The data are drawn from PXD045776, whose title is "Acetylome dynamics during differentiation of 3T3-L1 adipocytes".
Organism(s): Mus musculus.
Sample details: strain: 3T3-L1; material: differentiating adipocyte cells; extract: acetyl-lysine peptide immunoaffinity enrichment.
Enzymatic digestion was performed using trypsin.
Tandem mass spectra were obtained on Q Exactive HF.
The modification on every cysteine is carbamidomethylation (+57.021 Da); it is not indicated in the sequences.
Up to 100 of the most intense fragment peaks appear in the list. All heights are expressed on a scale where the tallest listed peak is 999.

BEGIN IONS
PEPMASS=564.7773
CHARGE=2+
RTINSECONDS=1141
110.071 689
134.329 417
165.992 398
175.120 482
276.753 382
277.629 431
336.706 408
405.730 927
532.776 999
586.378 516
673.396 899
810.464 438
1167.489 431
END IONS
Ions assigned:
m/z 110.071: immonium H
m/z 175.120: y1
m/z 405.730: y6^2+
m/z 586.378: y4
m/z 673.396: y5
m/z 810.464: y6
Interpretation: [Acetyl]-M[Oxidation]EHSK[Acetyl]QIR (confidence 99%)
Modifications: acetylation on the N-terminus, oxidation on M1 and acetylation on K5
Molecular formula: C46H77N15O16S
Theoretical neutral mass: 1127.5393 Da
Explained intensity: 53%
From protein: Glycogen debranching enzyme (Agl, F8VPN4)
Precursor neutral mass: 1127.540 Da